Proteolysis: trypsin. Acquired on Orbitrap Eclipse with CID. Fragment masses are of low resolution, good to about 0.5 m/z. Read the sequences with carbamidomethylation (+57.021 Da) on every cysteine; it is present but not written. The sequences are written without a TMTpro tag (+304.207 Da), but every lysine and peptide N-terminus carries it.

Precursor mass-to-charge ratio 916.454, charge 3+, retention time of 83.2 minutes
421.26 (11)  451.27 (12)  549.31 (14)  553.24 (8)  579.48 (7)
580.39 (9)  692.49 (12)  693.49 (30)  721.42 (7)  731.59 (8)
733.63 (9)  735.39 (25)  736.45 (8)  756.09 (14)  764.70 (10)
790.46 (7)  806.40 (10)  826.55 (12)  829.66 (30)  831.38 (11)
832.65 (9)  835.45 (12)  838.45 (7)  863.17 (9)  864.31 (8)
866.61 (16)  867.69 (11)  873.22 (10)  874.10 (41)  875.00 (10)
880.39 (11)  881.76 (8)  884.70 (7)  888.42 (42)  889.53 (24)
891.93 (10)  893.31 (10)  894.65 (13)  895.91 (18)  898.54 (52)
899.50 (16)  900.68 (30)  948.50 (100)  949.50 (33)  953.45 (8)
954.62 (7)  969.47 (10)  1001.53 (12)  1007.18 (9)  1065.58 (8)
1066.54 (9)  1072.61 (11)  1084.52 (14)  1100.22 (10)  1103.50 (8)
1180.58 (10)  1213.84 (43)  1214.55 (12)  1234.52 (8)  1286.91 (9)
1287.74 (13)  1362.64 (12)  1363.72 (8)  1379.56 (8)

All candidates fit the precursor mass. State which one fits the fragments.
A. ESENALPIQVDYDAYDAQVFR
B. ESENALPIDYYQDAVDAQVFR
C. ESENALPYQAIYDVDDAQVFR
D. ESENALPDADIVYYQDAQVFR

A (ESENALPIQVDYDAYDAQVFR).

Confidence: very high
Matched peaks:
y3 421.26
y4 549.31
b10^2 693.49
y12^2 731.59
y6 735.39
y6+i 736.45
b12^2 832.65
b5 835.45
y7 898.54
y7+i 899.50
y15^2 900.68
b6 948.50
b6+i 949.50
y8 969.47
b15^2 1007.18
y9-18 1066.54
y9 1084.52
b17^2 1100.22
b19^2 1213.84
y11 1362.64
y11+i 1363.72